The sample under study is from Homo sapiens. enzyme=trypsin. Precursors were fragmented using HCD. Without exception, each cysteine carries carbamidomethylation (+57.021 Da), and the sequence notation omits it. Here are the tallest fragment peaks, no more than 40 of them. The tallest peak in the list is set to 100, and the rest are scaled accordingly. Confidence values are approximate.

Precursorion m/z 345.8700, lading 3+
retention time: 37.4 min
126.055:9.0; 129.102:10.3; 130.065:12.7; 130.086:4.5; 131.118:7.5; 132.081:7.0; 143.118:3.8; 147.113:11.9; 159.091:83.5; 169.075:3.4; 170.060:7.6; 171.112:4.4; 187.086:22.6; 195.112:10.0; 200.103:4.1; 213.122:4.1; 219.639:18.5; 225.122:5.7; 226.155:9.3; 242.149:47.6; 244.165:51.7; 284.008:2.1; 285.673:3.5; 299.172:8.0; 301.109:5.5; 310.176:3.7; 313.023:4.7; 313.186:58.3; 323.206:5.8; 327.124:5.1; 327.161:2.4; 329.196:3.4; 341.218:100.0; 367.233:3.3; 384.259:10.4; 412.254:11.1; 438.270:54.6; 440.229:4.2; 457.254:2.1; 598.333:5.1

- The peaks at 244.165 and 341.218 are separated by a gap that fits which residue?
  Measured gap 97.053 versus residue mass 97.053: a match to proline (P).

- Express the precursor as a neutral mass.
  It is 1034.588 Da, since (m/z − 1.00728) × 3 gives that value.

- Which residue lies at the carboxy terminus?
  Lysine, symbol K.

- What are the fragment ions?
  147.11: y(1) | 244.17: y(2) | 341.22: y(3) | 171.11: y(3)^2 | 438.27: y(4) | 219.64: y(4)^2 | 242.15: b(2) | 313.19: b(3) | 412.25: b(4) | 598.33: b(5) | 129.10: y(1)-H2O | 130.09: y(1)-NH3 | 226.16: y(2)-H2O | 323.21: y(3)-H2O | 225.12: b(2)-NH3 | 384.26: a(4) | 195.11: int PP | 200.10: int QA | 299.17: int QAV | 159.09: Imm-W

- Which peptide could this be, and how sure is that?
  LQAVWPPPK
Confidence: 99%

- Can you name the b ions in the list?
  b2, b3, b4 and b5.

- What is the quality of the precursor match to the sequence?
  Since the calculated m/z is 345.8710, the error works out to -3.0 ppm.

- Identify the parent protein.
  Formin-1 (FMN1, Q68DA7), residues 697 to 705.

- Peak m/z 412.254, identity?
  The ion b(4) accounts for m/z 412.254: the first 4 residues (LQAV), charge 1+.